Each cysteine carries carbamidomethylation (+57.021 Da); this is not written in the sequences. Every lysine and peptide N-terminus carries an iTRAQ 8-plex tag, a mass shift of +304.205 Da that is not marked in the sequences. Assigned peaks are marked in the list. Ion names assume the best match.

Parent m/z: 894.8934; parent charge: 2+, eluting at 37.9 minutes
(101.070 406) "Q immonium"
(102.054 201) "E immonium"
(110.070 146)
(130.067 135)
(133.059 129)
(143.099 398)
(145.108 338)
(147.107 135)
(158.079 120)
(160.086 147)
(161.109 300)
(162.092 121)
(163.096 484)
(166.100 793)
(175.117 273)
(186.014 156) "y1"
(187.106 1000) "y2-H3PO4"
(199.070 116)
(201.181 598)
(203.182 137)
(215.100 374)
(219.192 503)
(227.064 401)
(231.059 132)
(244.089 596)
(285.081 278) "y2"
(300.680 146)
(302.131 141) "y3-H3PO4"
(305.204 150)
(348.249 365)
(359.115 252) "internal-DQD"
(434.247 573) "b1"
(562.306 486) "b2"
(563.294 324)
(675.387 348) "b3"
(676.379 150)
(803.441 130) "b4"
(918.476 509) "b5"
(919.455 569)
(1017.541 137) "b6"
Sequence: EQIQDVEDQDVS(+79.97)
Chance of being right: 0.99
Modified residues: phosphorylation on S12
Precursor mass error: -2.6 ppm
Explained intensity: 36%
Cleavages seen: 8 of 11
Precursor neutral mass: 1787.772 Da
Stretches of unproven order: E7-D10

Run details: Biological source: Drosophila melanogaster. The study asks how Wolbachia (wMel) infection changes the phosphoproteome of the male reproductive system of Drosophila melanogaster, in relation to spermatogenesis. Male reproductive systems from Wolbachia-infected flies and uninfected (Wolbachia-free) flies were compared in three biological replicates each using iTRAQ labelling and phosphopeptide enrichment. The sample: material: male reproductive system (testis, accessory gland, ejaculatory duct, ejaculatory bulb); extract: TiO2 phosphopeptide enrichment; mixed conditions: Wolbachia wMel-infected and uninfected males, 3 replicates each. Enzyme used for proteolysis: trypsin. Recorded with HCD fragmentation (instrument: Q Exactive HF).